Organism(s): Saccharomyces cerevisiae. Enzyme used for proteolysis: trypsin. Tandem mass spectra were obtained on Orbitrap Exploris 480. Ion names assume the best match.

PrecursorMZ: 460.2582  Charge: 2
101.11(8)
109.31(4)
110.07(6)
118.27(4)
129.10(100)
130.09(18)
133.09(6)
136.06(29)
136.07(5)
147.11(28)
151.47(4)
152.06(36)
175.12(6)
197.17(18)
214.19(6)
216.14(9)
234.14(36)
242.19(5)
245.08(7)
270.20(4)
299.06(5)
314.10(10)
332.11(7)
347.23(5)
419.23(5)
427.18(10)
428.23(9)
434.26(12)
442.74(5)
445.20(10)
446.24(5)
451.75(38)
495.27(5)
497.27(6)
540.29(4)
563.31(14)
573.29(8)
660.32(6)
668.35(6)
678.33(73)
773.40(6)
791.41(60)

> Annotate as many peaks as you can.
y(1) +K	147.11
y(2) +S	234.14
y(3) +L	347.23
y(4) +S	434.26
y(5) +Q[+0.9840]	563.31
y(6) +D	678.33
y(7) +I	791.41
b(2) +KI	242.19
b(5) +DQ[+0.9840]S	573.29
b(7) +LS	773.40
y(1)-H2O	129.10
y(1)-NH3	130.09
y(2)-H2O	216.14
y(6)-H2O	660.32
b(6)-H2O	668.35
a(1)	101.11
a(2)	214.19
precursor-NH3++	451.75
internal-DQ[+0.9840]	245.08
internal-DQ[+0.9840]S-H2O	314.10
internal-DQ[+0.9840]S	332.11
internal-IDQ[+0.9840]S	445.20

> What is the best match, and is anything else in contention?
KIDQ[+0.9840]SLSK, probability 99%

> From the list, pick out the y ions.
y1, y2, y3, y4, y5, y6 and y7.

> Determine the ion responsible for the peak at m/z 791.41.
The peak at m/z 791.41 belongs to y(7), i.e. the last 7 residues (IDQSLSK), charge 1+.

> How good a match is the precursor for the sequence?
Referenced to the computed m/z of 460.2584, the error is -0.4 ppm.